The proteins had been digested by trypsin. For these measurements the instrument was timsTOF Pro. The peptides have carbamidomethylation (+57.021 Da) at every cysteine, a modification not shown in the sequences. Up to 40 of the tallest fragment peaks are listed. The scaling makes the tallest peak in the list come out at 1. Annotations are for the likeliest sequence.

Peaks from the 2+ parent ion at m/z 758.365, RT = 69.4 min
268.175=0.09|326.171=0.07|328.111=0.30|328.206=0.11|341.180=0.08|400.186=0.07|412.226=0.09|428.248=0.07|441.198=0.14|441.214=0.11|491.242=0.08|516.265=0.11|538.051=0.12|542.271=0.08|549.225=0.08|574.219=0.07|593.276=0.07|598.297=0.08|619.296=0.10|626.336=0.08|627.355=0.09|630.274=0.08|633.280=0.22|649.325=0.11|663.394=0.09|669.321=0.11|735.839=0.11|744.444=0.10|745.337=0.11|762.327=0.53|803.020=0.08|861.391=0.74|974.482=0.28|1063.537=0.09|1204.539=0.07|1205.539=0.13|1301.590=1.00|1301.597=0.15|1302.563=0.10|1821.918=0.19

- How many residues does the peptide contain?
  Residue count: 13.

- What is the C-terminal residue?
  Residue: arginine (R).

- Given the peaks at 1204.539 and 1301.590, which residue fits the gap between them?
  The residue matching the gap of 97.051 is proline (P), residue mass 97.053.

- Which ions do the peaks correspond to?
  - y11, 1301.590
- y7, 861.391
- y6, 762.327
- y8, 974.482
- y5, 633.280
- int(IPDD), 441.198
- y10, 1204.539
- int(IPD), 326.171

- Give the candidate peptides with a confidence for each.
  TIPDDLVEDEVDR
ID confidence: 0.99
Other contenders: none found

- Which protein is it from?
  Probable NAD-specific glutamate dehydrogenase (gdh2, Q9USN5), residues 118 to 130.

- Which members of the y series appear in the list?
  y5, y6, y7, y8, y10 and y11.

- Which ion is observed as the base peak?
  That peak, m/z 1301.590, is y11: the last 11 residues (PDDLVEDEVDR), charge 1+.